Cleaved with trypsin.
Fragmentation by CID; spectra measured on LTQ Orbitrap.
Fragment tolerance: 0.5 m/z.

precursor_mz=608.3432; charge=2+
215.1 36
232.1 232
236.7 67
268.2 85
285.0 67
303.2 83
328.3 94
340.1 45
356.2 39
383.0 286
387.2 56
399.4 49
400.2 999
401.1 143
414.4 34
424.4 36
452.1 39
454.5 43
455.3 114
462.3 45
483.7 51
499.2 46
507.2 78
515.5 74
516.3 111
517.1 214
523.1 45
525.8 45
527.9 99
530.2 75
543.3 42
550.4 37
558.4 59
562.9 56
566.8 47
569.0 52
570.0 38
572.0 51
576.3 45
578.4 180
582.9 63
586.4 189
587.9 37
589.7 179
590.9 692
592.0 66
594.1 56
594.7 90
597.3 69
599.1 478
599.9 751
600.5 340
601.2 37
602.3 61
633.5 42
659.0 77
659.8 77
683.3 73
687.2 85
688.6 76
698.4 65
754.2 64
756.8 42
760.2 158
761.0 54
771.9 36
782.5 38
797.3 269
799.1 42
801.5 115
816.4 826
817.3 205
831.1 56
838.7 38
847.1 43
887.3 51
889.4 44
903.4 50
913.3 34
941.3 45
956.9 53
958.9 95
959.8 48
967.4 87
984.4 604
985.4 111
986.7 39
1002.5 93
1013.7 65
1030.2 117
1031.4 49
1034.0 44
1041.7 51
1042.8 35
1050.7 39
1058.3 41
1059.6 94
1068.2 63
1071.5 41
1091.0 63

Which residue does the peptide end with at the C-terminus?
Arginine (R).

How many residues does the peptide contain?
Peptide length = 11 residues.

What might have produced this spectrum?
  RGADKLITEGR [secure]

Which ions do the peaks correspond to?
232.1 is y2 | 462.3 is y4 | 816.4 is y7 | 1002.5 is y9 | 1059.6 is y10 | 285.0 is b3 | 400.2 is b4 | 984.4 is b9 | 215.1 is y2-NH3 | 268.2 is b3-NH3 | 383.0 is b4-NH3 | 967.4 is b9-NH3 | 599.1 is p-H2O++ | 401.1 is b4 isotope | 817.3 is y7 isotope | 985.4 is b9 isotope

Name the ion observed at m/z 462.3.
Ion y4 is the peak at m/z 462.3: the last 4 residues (TEGR), charge 1+.